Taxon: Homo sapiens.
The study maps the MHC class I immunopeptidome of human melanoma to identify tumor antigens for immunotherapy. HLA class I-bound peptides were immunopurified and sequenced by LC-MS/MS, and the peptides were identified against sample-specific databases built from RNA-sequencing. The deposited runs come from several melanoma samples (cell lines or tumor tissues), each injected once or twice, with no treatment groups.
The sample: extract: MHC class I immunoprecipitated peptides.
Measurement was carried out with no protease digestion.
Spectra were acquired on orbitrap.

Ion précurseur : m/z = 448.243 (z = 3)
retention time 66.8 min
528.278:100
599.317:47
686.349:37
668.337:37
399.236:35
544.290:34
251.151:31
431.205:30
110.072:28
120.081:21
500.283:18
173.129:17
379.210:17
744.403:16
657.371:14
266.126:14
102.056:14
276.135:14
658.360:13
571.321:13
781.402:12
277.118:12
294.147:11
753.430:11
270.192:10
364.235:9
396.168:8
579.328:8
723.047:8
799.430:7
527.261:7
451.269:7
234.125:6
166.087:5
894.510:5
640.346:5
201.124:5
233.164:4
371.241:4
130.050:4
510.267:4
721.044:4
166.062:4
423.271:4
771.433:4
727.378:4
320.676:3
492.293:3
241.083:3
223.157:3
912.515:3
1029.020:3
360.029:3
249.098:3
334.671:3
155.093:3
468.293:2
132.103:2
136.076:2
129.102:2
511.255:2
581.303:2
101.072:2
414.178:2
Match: RLEEASLLHQF 0.99
Modifications: none
Theoretical neutral mass: 1341.7041 Da
Matched intensity: 86%
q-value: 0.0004
Precursor neutral mass: 1341.707 Da
Identified fragments: 101.07 is immonium Q | 102.06 is immonium E | 110.07 is immonium H | 120.08 is immonium F | 166.09 is y1 | 173.13 is internal-SL-CO | 201.12 is internal-SL | 223.16 is internal-LH-CO | 251.15 is internal-LH | 266.13 is internal-HQ | 270.19 is b2 | 276.14 is y2-H2O | 277.12 is y2-NH3 | 294.15 is y2 | 320.68 is y5-NH3^2+ | 334.67 is b6-H2O^2+ | 364.24 is internal-LLH | 371.24 is a3 | 379.21 is internal-LHQ | 399.24 is b3 | 414.18 is y3-NH3 | 431.21 is y3 | 451.27 is internal-SLLH | 492.29 is internal-LLHQ | 500.28 is a4 | 510.27 is b4-H2O | 511.26 is b4-NH3 | 527.26 is y4-NH3 | 528.28 is b4 | 544.29 is y4 | 571.32 is a5 | 581.30 is b5-H2O | 599.32 is b5 | 640.35 is y5-NH3 | 657.37 is y5 | 668.34 is b6-H2O | 686.35 is b6 | 727.38 is y6-NH3 | 744.40 is y6 | 771.43 is a7 | 799.43 is b7 | 894.51 is b8-H2O | 912.52 is b8